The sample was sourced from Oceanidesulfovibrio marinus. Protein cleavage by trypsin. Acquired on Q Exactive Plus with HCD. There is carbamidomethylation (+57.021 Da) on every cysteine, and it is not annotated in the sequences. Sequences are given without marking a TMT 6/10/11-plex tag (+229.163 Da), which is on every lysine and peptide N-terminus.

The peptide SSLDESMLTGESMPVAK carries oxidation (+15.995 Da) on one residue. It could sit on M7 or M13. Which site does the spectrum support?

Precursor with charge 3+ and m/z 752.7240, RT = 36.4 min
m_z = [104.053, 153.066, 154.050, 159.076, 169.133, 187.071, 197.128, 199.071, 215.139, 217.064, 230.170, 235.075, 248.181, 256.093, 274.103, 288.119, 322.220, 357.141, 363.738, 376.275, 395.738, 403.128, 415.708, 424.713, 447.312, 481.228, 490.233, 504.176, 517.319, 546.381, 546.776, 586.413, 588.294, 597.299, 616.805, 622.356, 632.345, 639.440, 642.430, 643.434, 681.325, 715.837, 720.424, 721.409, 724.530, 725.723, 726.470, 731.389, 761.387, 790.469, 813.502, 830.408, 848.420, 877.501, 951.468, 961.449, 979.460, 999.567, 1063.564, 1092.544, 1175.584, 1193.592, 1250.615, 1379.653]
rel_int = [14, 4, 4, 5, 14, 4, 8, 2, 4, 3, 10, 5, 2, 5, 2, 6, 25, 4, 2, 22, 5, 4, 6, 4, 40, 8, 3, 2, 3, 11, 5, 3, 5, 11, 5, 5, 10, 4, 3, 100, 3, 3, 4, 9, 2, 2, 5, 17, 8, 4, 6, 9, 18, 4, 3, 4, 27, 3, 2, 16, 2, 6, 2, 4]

The modification resides on M13; written in full, SSLDESMLTGESM[+15.9949]PVAK. Checked against b7 at 979.460, b8 at 1092.544 and b9 at 1193.592: M13 fits, no fit for M7.

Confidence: firm, 99%
Labelled peaks: 104.053 M immonium, 159.076 TG internal, 169.133 PV-CO internal, 187.071 GE internal, 197.128 PV internal, 215.139 LT internal, 217.064 SM[+15.9949]-H2O internal, 230.170 cleaved tag, 235.075 SM[+15.9949] internal, 256.093 GES-H2O internal, 274.103 GES internal, 288.119 TGE internal, 322.220 y4(2+), 363.738 y5-CH4SO(2+), 376.275 y1, 395.738 y5(2+), 447.312 y2, 517.319 b3, 546.381 y3, 632.345 b4, 643.434 y4, 726.470 y5-CH4SO, 731.389 precursor-CH4SO(3+), 761.387 b5, 790.469 y5, 813.502 y6-CH4SO, 830.408 b6-H2O, 848.420 b6, 877.501 y6, 951.468 a7, 961.449 b7-H2O, 979.460 b7, 999.567 y8-CH4SO, 1063.564 y8, 1092.544 b8, 1175.584 b9-H2O, 1193.592 b9, 1250.615 b10, 1379.653 b11